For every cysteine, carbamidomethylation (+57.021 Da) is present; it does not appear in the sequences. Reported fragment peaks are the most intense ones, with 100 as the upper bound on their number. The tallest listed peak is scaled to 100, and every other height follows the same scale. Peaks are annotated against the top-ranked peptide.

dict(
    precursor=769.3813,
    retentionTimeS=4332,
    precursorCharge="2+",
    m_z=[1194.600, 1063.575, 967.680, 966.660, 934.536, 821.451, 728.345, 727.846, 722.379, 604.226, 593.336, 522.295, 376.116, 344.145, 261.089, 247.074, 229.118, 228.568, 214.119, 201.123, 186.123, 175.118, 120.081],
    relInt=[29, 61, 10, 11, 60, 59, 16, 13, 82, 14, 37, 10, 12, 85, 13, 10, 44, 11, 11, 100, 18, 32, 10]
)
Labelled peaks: y(1) +R at 175.118; y(4) +YLA at 522.295; y(5) +A at 593.336; y(6) +E at 722.379; y(7) +V at 821.451; y(8) +L at 934.536; y(9) +E at 1063.575; y(10) +M at 1194.600; b(2) +DL at 229.118; b(3) +D at 344.145; b(5) +ME at 604.226; a(2) at 201.123; int. DM at 247.074; int. ME at 261.089; int. DME at 376.116
Peptide matches:
  DLDMELVEAYLAR [high, 99%]
Modifications: none
Formula: C67H108N16O23S
Monoisotopic mass: 1536.7494 Da
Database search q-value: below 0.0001
Source protein: DNA topoisomerase 1 (topA, A0A0H3CA12)
Organism: Caulobacter vibrioides
Measured neutral mass: 1536.748 Da

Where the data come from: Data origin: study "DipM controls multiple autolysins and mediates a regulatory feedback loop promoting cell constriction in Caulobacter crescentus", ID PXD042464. The sample was sourced from Caulobacter vibrioides. The sample: strain: NA1000 derivative; material: cells; extract: anti-FLAG co-immunoprecipitation after formaldehyde crosslinking. Digestion protease: trypsin. The spectra come from Q Exactive Plus, and fragmentation was by HCD.